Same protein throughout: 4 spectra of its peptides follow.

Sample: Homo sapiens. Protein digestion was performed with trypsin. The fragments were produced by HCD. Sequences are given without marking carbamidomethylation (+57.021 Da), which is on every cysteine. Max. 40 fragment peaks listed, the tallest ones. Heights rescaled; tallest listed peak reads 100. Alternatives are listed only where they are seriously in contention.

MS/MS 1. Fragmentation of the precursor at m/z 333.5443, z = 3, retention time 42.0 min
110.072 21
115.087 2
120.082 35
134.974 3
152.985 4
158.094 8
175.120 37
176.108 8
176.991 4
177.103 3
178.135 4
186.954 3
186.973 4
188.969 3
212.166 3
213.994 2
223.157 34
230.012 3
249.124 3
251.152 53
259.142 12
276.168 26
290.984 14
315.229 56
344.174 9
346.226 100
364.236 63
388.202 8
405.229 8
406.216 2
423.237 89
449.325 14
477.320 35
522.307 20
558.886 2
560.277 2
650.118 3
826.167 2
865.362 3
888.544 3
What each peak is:
175.120	y1 +R
276.168	y2 +T
423.237	y3 +F
522.307	y4 +V
251.152	b2 +HI
364.236	b3 +I
477.320	b4 +I
158.094	y1-NH3
259.142	y2-NH3
405.229	y3-H2O
346.226	b3-H2O
223.157	a2
449.325	a4
249.124	internal FT
110.072	imm H
120.082	imm F
Likeliest peptide: HIIIVFTR (0.99)

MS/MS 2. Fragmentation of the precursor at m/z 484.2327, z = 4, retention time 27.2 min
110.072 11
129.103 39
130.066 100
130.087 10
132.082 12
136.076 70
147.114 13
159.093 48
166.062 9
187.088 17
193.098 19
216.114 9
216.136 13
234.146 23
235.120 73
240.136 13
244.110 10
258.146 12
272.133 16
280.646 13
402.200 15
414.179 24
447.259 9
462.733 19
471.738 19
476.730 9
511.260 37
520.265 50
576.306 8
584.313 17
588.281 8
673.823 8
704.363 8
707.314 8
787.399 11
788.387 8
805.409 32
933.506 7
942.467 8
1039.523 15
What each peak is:
147.114	y1 +K
234.146	y2 +S
447.259	y4 +NV
576.306	y5 +E
704.363	y6 +Q
805.409	y7 +T
942.467	y8 +H
471.738	y8²⁺
1039.523	y9 +P
520.265	y9²⁺
673.823	y12²⁺ +SGY
258.146	b2 +KE
402.200	b4 +SG
588.281	b5 +W
129.103	y1-H2O
130.087	y1-NH3
216.136	y2-H2O
787.399	y7-H2O
788.387	y7-NH3
462.733	y8-H2O²⁺
511.260	y9-H2O²⁺
240.136	b2-H2O
216.114	internal GW-CO
235.120	internal PH
244.110	internal GW
707.314	internal PHTQEN
110.072	imm H
136.076	imm Y
159.093	imm W
Likeliest peptide: KESGWSGYPHTQENVSK (0.99)

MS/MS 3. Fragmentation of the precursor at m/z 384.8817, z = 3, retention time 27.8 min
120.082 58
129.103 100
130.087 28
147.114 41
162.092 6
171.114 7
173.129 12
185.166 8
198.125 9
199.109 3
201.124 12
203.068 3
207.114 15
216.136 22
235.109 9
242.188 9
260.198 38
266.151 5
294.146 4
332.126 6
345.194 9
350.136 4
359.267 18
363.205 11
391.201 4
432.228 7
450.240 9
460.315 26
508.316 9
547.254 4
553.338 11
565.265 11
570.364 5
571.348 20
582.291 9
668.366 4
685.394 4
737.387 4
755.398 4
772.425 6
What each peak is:
147.114	y1 +K
260.198	y2 +I
359.267	y3 +V
460.315	y4 +T
216.136	b2 +SK
363.205	b3 +F
450.240	b4 +S
565.265	b5 +D
129.103	y1-H2O
130.087	y1-NH3
242.188	y2-H2O
570.364	y5-H2O
571.348	y5-NH3
685.394	y6-H2O
772.425	y7-H2O
198.125	b2-H2O
199.109	b2-NH3
345.194	b3-H2O
432.228	b4-H2O
547.254	b5-H2O
173.129	internal TV-CO
201.124	internal TV
203.068	internal SD
207.114	internal FS-CO
235.109	internal FS
332.126	internal FSD-H2O
350.136	internal FSD
120.082	imm F
Likeliest peptide: SKFSDQTVIK (0.99)

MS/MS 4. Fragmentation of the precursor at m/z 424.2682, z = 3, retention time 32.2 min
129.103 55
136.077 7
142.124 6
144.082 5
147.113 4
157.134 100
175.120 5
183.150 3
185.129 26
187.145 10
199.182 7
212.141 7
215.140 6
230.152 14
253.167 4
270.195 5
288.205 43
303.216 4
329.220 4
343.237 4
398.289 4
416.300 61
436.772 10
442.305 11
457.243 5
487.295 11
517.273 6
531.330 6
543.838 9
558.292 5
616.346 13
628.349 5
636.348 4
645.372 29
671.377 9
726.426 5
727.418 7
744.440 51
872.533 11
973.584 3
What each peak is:
147.113	y1 +K
303.216	y2 +R
416.300	y3 +L
531.330	y4 +D
645.372	y5 +N
744.440	y6 +V
872.533	y7 +K
436.772	y7²⁺
973.584	y8 +T
487.295	y8²⁺
543.838	y9²⁺ +L
185.129	b2 +AL
129.103	y1-H2O
398.289	y3-H2O
628.349	y5-NH3
726.426	y6-H2O
727.418	y6-NH3
157.134	a2
187.145	internal LT-CO
212.141	internal TK-H2O
215.140	internal LT
230.152	internal TK
270.195	internal LR
329.220	internal TKV
343.237	internal LTK
442.305	internal LTKV
457.243	internal KVND
Likeliest peptide: ALLTKVNDLRK (0.99)

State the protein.
GTPase IMAP family member 8 (GIMAP8, Q8ND71).

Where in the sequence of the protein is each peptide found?
SKFSDQTVIK (38-47), HIIIVFTR (128-135), ALLTKVNDLRK (616-626), KESGWSGYPHTQENVSK (626-642).

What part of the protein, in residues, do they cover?
45 of 665 residues (7%).